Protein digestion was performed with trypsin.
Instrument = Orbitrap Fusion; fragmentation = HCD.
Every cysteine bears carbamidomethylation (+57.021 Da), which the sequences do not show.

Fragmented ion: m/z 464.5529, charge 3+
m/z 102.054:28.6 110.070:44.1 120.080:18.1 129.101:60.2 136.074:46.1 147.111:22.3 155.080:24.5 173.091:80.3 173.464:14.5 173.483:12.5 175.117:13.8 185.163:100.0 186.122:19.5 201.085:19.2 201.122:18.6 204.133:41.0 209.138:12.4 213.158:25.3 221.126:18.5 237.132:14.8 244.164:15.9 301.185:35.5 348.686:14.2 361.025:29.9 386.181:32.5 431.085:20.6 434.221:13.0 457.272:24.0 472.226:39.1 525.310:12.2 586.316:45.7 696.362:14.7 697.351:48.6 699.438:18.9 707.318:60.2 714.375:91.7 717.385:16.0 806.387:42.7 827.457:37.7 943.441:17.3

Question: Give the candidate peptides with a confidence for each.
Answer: {"AETFHVSGETEGK": 0.99}

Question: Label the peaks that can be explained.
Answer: E immonium (102.05) | H immonium (110.07) | F immonium (120.08) | y1-H2O+ (129.10) | y1+ (147.11) | a2+ (173.09) | y2-H2O+ (186.12) | b2+ (201.09) | y2+ (204.13) | internal TFH (386.18) | y4+ (434.22) | y9++ (472.23) | y7+ (707.32) | y8+ (806.39) | y9+ (943.44)

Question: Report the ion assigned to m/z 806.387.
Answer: m/z 806.387 represents y8+, namely the last 8 residues (VSGETEGK), charge 1+.

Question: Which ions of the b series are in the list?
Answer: b2.

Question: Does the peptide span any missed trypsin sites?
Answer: Zero.

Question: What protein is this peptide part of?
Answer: Cadherin-17 (H4Q32_017559, A0ABQ8LZ38), residues 54 to 66.